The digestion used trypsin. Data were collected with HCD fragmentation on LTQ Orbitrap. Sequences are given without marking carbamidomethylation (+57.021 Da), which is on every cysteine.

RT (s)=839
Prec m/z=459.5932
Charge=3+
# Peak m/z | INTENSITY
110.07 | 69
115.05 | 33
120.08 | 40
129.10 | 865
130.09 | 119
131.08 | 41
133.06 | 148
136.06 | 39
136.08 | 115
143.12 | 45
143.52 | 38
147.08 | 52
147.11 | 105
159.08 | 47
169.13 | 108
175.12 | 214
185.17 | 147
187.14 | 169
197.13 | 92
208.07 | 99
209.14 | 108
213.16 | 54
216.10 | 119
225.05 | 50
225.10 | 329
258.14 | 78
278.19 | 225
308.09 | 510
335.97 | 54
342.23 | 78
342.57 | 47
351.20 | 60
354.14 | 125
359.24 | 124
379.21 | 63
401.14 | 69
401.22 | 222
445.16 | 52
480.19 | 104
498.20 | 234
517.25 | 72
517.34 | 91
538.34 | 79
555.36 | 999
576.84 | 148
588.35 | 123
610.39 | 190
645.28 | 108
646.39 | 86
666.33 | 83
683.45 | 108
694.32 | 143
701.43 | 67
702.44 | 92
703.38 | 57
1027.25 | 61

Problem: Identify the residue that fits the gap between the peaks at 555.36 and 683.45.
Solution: Here the gap is 128.09, a match for lysine (K) with its residue mass of 128.09.

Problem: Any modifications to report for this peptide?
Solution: The answer is no.

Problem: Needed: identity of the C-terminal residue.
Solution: It is arginine (R).

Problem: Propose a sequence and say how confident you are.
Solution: SHEGSPVKPVAIR
Confidence in the match: 99%

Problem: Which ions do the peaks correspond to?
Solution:
| m/z | ion |
|---|---|
| 555.36 | y5 |
| 225.10 | b2 |
| 498.20 | b5 |
| 278.19 | y5++ |
| 175.12 | y1 |
| 576.84 | y11++ |
| 694.32 | b7 |
| 354.14 | b3 |
| 359.24 | y3 |
| 683.45 | y6 |
| 480.19 | b5-H2O |
| 666.33 | a7 |
| 342.23 | y6++ |
| 110.07 | imm H |

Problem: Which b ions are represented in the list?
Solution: b2, b3, b5 and b7.

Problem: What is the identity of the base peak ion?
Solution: The ion y5 accounts for m/z 555.36: the last 5 residues (PVAIR), charge 1+.